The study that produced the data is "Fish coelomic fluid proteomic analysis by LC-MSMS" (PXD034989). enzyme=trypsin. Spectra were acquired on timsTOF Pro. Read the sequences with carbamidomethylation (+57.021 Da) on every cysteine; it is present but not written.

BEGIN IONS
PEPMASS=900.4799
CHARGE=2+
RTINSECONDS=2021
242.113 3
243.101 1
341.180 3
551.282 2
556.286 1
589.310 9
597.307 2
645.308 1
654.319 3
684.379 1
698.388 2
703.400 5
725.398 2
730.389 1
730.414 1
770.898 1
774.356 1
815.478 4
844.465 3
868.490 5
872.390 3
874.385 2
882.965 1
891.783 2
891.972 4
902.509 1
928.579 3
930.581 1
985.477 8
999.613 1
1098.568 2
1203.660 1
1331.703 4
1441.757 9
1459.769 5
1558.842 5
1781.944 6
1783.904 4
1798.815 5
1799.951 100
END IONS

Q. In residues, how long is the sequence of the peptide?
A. It has 16 residues.

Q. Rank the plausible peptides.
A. [Acetyl]-AQVQQGM[Oxidation]ALLISAFHK - 99%

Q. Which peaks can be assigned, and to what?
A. 589.31 = y5 | 815.48 = y7 +LI | 928.58 = y8 +L | 999.61 = y9 +A | 1203.66 = y11 +GM[Oxidation] | 1331.70 = y12 +Q | 1459.77 = y13 +Q | 730.39 = y13++ | 1558.84 = y14 +V | 242.11 = b2 +[Acetyl]-AQ | 341.18 = b3 +V | 597.31 = b5 +QQ | 654.32 = b6 +G | 872.39 = b8 +M[Oxidation]A | 985.48 = b9 +L | 1098.57 = b10 +L | 684.38 = y6-H2O | 1441.76 = y13-H2O | 698.39 = y13-CH4SO++ | 891.97 = parent-NH3++ | 1799.95 = parent

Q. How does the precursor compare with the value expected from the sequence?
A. Calculated m/z: 900.4773; error: +2.9 ppm.

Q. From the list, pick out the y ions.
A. y5, y7, y8, y9, y11, y12, y13 and y14.